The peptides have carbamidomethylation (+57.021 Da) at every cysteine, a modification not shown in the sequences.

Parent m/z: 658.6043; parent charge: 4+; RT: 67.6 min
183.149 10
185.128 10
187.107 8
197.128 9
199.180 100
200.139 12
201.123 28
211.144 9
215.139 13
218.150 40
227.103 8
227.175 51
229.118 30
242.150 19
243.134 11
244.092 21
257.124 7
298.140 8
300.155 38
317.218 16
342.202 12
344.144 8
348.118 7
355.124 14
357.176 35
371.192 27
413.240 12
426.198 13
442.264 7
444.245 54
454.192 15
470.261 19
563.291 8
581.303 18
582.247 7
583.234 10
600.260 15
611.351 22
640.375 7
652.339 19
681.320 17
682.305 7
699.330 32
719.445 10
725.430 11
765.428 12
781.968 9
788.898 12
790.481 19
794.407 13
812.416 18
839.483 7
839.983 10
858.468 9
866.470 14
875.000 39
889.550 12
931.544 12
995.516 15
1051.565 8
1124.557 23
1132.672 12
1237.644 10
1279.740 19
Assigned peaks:
mz,ion
200.139,y2-H2O
201.123,y2-NH3
218.150,y2
257.124,b2
298.140,internal-PEA
342.202,internal-EVL
344.144,internal-DVE
355.124,b3-NH3
357.176,internal-LQD
444.245,y4
454.192,b4-NH3
470.261,internal-LLQD
563.291,y5-H2O
581.303,y5
582.247,b5-H2O
583.234,b5-NH3
600.260,b5
652.339,y6
681.320,b6-H2O
682.305,b6-NH3
699.330,b6
765.428,y7
788.898,y14-NH3²⁺
794.407,b7-H2O
812.416,b7
866.470,y8
995.516,y9
1124.557,y10
1237.644,y11
Candidates, best first:
1) QQDVEVLLLQDLLEETLAHPEAK, probability 99%
Formula: C116H191N29O40 | Calculated mass: 2630.3803 Da | Mass error: +3.0 ppm | Explained intensity: 45% | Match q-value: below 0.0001 | Neutral mass: 2630.388 Da

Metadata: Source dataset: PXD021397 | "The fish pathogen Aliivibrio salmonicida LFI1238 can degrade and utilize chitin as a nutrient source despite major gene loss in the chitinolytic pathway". Species: Aliivibrio salmonicida LFI1238. Sample details: strain: LFI1238; medium: minimal medium with 1% beta-chitin as sole carbon source; time: mid-exponential phase. Protease used: trypsin. Mass spectrometer: Q Exactive. Fragmentation method: HCD.